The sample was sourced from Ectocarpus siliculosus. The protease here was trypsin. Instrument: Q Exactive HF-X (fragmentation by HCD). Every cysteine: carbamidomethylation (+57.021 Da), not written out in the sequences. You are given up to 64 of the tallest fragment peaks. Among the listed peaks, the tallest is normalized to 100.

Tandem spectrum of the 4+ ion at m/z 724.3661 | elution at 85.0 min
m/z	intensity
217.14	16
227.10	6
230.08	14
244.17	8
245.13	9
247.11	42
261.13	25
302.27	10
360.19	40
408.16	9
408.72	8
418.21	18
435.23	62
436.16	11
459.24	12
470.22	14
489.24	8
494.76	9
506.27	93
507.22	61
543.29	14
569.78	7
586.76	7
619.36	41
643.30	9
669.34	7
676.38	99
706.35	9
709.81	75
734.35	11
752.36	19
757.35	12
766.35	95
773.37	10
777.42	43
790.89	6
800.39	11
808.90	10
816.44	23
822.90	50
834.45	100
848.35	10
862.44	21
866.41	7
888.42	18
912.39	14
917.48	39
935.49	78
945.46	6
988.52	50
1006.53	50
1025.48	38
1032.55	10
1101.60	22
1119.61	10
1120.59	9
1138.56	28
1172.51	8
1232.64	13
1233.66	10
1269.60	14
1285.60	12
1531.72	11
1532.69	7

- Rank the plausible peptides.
  VM(ox)LM(ox)PEDKPETDLIMIATGTGIAPYR [very high]

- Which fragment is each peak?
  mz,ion
217.14,int(IM-CO)
227.10,int(PE)
245.13,int(IM)
247.11,b2
261.13,int(M(ox)L)
360.19,b3
408.16,int(M(ox)LM(ox))
408.72,y8-H2O++
418.21,y3-NH3
435.23,y3
459.24,y9-H2O++
470.22,int(PEDK)
489.24,y4-NH3
494.76,y10-H2O++
506.27,y4
619.36,y5
669.34,int(PETDLI)
676.38,y6
709.81,b12++
757.35,b13-H2O++
766.35,b13++
777.42,y7
816.44,y8-H2O
822.90,b14++
834.45,y8
848.35,b7
888.42,b15++
917.48,y9-H2O
935.49,y9
988.52,y10-H2O
1006.53,y10
1101.60,y11-H2O
1119.61,y11
1232.64,y12-H2O

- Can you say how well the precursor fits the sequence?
  Calculated m/z 724.3642 implies an error of +2.7 ppm.